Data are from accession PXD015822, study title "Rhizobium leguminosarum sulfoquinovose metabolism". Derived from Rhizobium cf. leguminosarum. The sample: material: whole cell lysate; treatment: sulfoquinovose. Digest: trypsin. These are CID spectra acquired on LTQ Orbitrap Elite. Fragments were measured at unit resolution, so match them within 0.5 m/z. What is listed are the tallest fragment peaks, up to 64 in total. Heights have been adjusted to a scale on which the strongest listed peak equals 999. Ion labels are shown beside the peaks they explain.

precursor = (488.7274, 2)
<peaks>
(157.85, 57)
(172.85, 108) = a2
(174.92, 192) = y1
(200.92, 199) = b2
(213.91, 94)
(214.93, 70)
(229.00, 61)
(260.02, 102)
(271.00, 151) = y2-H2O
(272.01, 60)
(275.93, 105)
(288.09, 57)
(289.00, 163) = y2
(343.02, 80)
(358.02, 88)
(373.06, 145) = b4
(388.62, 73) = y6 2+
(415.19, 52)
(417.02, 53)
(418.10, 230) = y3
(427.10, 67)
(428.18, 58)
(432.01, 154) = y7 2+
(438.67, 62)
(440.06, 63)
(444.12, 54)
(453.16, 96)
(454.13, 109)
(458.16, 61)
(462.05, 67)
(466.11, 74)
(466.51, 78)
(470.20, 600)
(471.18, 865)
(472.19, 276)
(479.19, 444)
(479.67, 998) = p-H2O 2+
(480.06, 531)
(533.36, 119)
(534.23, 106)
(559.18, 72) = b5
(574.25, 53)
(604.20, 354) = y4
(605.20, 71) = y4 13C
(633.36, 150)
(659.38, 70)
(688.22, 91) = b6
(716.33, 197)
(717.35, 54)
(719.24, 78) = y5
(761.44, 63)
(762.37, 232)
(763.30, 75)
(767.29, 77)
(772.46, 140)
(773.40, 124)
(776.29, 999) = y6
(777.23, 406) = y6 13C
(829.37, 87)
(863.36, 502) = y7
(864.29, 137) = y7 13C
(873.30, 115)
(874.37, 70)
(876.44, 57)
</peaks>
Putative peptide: LSGDWENR [99%]
Calculated mass: 975.4410 Da
Matched intensity: 45%
Bond coverage: 7 of 7
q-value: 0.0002
Order not fixed by the main ion series: none